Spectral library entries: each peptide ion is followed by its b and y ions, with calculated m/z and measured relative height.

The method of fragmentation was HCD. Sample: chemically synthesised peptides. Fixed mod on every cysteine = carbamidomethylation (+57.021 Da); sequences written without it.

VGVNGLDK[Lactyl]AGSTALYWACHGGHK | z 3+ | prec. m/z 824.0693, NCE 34
(157.10,1000) (b2) / (535.27,967) (y5) / (1094.02,744) (b21++) / (398.21,737) (y4) / (147.11,707) (y1) /
(1051.00,384) (y19++) / (256.17,383) (b3) / (383.67,359) (y7++) / (427.23,267) (b5) / (772.86,182) (y14++) /
(284.17,181) (y2)

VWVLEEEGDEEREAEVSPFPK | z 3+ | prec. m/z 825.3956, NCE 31
(286.15,1000) (b2) / (244.17,697) (y2) / (385.22,426) (b3) / (924.42,369) (y16++) / (1095.02,356) (y19++) /
(1045.48,322) (y18++) / (988.94,298) (y17++) / (147.11,159) (y1) / (488.29,139) (y4) / (859.90,120) (y15++) /
(575.32,117) (y5) / (874.47,103) (y8) / (391.23,95) (y3) / (795.38,65) (y14++) / (756.39,64) (b6) /
(674.39,59) (y6) / (1417.70,57) (y12) / (627.35,52) (b5) / (993.95,42) (b17++) / (1003.51,24) (y9) /
(1288.65,20) (y11) / (1847.83,19) (y16) / (1186.53,14) (b10)

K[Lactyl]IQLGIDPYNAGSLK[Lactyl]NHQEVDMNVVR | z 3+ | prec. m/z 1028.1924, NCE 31
(1214.64,1000) (b10) / (314.21,498) (b2) / (175.12,391) (y1) / (442.27,352) (b3) / (1122.05,352) (y19++) /
(618.34,175) (y5) / (555.35,104) (b4) / (899.45,77) (y15++) / (1264.61,61) (y22++) / (770.88,49) (y12++) /
(1340.64,46) (y11) / (840.48,45) (b7) / (1285.68,45) (b11) / (1179.56,37) (y20++) / (997.52,34) (b17++) /
(961.48,33) (y8) / (1385.18,26) (y24++) / (1740.87,25) (y14) / (991.99,19) (y17++) / (1321.16,18) (y23++) /
(733.37,13) (y6) / (1868.93,12) (y16) / (545.27,12) (y9++) / (469.27,10) (b8++) / (274.19,8) (y2) /
(934.97,7) (y16++) / (725.46,4) (b6)

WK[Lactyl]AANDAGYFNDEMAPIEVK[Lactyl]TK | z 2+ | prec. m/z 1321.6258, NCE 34
(886.52,1000) (y7) / (387.20,507) (b2) / (957.56,434) (y8) / (448.28,376) (y3) / (458.24,244) (b3) /
(547.34,235) (y4) / (676.39,183) (y5) / (248.16,175) (y2)

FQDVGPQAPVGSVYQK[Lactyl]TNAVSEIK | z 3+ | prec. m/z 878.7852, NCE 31
(476.27,1000) (y4) / (861.47,1000) (y8) / (391.16,945) (b3) / (843.40,844) (b8) / (147.11,725) (y1) /
(1061.58,585) (y9) / (276.13,553) (b2) / (1352.71,516) (y11) / (760.42,481) (y7) / (260.20,464) (y2) /
(1189.64,428) (y10) / (575.34,291) (y5) / (772.36,256) (b7) / (490.23,250) (b4) / (547.25,231) (b5) /
(896.48,230) (y16++) / (646.38,207) (y6) / (1595.83,111) (y14) / (932.00,109) (y17++) / (1451.77,93) (y12) /
(389.24,80) (y3) / (1044.55,76) (y19++) / (1039.52,71) (b10) / (644.30,67) (b6) / (595.32,67) (y10++) /
(676.86,64) (y11++) / (1183.57,58) (b12) / (1282.64,58) (b13) / (531.30,55) (y9++) / (940.45,49) (b9) /
(1096.54,43) (b11) / (1073.06,36) (y20++) / (1030.51,31) (b19++) / (1791.95,25) (y16) / (1445.71,13) (b14) /
(1694.90,5) (y15)

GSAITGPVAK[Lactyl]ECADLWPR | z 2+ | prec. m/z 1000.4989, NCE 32
(272.17,1000) (y2) / (458.25,572) (y3) / (216.10,552) (b3) / (785.89,457) (y13++) / (1570.77,445) (y13) /
(571.34,378) (y4) / (1728.83,363) (b16) / (175.12,309) (y1) / (430.23,298) (b5) / (329.18,288) (b4) /
(864.92,258) (b16++) / (487.25,173) (b6) / (542.29,113) (b11++) / (686.36,109) (y5) / (683.37,88) (b8) /
(754.41,76) (b9) / (708.85,43) (y11++) / (145.06,21) (b2) / (584.30,11) (b7) / (1429.66,5) (b14)

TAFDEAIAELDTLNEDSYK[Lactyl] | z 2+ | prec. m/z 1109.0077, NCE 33
(1469.66,1000) (y12) / (1156.50,483) (y9) / (1582.75,460) (y13) / (173.09,384) (b2) / (635.27,323) (b6) /
(1269.58,277) (y10) / (1398.63,273) (y11) / (435.19,230) (b4)

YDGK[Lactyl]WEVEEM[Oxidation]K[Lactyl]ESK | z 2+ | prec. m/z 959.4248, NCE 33
(968.42,1000) (y7) / (1196.54,931) (y9) / (1382.61,926) (y10) / (279.10,781) (b2) / (1067.49,584) (y8) /
(536.24,500) (b4) / (563.30,490) (y4) / (839.38,406) (y6) / (722.31,395) (b5) / (710.34,368) (y5) /
(234.14,357) (y2) / (950.43,236) (b7) / (147.11,215) (y1)